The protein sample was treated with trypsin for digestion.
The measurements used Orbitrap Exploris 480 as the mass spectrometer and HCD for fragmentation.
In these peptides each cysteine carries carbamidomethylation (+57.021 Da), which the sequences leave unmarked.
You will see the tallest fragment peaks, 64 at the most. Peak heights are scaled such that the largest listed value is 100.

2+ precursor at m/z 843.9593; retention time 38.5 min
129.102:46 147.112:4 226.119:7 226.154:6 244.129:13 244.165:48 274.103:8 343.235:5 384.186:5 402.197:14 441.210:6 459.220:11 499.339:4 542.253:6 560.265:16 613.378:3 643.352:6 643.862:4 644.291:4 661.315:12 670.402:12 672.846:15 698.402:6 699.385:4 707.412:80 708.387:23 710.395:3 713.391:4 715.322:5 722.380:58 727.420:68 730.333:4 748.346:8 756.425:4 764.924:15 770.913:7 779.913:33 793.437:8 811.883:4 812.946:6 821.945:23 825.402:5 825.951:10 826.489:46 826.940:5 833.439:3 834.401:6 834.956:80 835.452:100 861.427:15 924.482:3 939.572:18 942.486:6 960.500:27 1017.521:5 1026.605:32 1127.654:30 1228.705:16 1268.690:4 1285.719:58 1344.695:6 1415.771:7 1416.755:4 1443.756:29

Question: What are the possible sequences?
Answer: TGDKGTTSLVGGNRVPK
Estimated confidence: 99%

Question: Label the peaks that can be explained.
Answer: 835.45 precursor-17^2; 834.96 precursor-18^2; 707.41 y14^2; 727.42 y7; 722.38 b15^2; 1285.72 y13; 244.17 y2; 826.49 y8; 129.10 y1-18; 1026.61 y10; 1127.65 y11; 1443.76 b15; 960.50 b10; 939.57 y9; 1228.71 y12; 560.27 b6; 764.92 y15^2; 672.85 b14^2; 861.43 b9; 402.20 b4; 244.13 int DK; 661.32 b7; 670.40 y6; 459.22 b5; 274.10 b3; 793.44 y16^2; 748.35 b8; 770.91 b16^2; 698.40 y14-18^2; 1344.70 b14; 226.15 y2-18; 441.21 b5-18; 942.49 b10-18; 542.25 b6-18; 343.24 y3; 1017.52 b11; 384.19 b4-18; 147.11 y1; 644.29 b7-17; 499.34 y4; 1268.69 y13-17; 730.33 b8-18; 833.44 a9; 613.38 y5; 710.40 y7-17

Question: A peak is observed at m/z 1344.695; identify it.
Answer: The peak at m/z 1344.695 is b14: the first 14 residues (TGDKGTTSLVGGNR), charge 1+.

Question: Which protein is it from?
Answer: Corrinoid adenosyltransferase (DWX27_17050, A0A3E4IQC7, Bacteroides intestinalis), residues 7 to 23.

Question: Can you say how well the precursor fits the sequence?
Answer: Calculated m/z: 843.9603; error: -1.2 ppm.

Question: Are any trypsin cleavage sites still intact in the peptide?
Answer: The count is 2, after K4 and R14.